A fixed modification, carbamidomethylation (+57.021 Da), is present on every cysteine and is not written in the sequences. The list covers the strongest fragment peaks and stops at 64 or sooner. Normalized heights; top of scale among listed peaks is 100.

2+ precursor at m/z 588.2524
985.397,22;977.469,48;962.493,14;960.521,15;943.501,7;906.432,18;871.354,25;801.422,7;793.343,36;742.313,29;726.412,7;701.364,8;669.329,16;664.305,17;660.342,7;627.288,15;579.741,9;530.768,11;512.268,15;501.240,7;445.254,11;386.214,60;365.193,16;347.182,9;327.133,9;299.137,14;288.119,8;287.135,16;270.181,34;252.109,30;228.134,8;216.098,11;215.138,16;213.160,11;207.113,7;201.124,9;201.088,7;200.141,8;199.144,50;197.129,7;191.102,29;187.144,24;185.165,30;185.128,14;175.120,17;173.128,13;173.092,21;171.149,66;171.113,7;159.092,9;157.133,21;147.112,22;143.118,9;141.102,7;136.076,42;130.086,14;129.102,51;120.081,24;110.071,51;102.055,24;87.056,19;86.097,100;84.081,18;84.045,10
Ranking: {"HNLFDDENTA": "99%"}
Mods: none | Mass error: +1.0 ppm | Share of listed intensity explained: 35% | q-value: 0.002 | Protein match: Kallikrein-1 (KLK1, P06870) | Neutral mass: 1174.490 Da
Fragment annotation:
m/z 84.045: imm. E-H2O
m/z 86.097: imm. L/I
m/z 87.056: imm. N
m/z 102.055: imm. E
m/z 110.071: imm. H
m/z 120.081: imm. F
m/z 173.092: y2-H2O
m/z 191.102: y2
m/z 252.109: b2
m/z 287.135: y3-H2O
m/z 288.119: y3-NH3
m/z 347.182: b3-H2O
m/z 365.193: b3
m/z 579.741: precursor-NH3²⁺
m/z 627.288: b5
m/z 742.313: b6
m/z 871.354: b7
m/z 985.397: b8

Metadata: For digestion, trypsin was used.